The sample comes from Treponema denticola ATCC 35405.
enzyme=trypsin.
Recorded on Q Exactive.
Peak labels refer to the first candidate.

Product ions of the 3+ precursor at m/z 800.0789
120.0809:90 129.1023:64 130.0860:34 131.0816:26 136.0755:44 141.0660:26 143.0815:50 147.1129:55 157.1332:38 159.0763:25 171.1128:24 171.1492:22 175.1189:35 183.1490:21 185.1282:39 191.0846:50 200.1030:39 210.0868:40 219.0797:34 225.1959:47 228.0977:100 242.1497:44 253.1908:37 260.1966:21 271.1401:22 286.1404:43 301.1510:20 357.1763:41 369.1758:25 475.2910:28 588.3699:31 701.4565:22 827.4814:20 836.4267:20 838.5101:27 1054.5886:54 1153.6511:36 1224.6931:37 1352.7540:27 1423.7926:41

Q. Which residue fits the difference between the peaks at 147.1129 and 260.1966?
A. The two peaks differ by 113.0837; this matches leucine or isoleucine (L/I), residue mass 113.0841.

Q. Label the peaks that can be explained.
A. 147.11 (y(1)), 260.20 (y(2)), 475.29 (y(4)), 588.37 (y(5)), 701.46 (y(6)), 838.51 (y(7)), 1054.59 (y(9)), 1153.65 (y(10)), 1224.69 (y(11)), 1352.75 (y(12)), 1423.79 (y(13)), 159.08 (b(2)), 129.10 (y(1)-18), 130.09 (y(1)-17), 141.07 (b(2)-18), 228.10 (b(3)-18), 131.08 (a(2)), 242.15 (int. GLA), 271.14 (int. AQA), 286.14 (int. DGL), 357.18 (int. DGLA)

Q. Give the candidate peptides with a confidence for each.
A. GTSMEDGLAIAQAVSEHLLNTIK, almost certain, 99%

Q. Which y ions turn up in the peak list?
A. y1, y2, y4, y5, y6, y7, y9, y10, y11, y12 and y13.

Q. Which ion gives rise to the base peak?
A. m/z 228.0977 = b(3)-18; the first 3 residues (GTS), charge 1+ after loss of water.

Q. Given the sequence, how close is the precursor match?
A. The calculated value is m/z 800.0809, and the resulting error is -2.5 ppm.

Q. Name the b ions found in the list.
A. b2.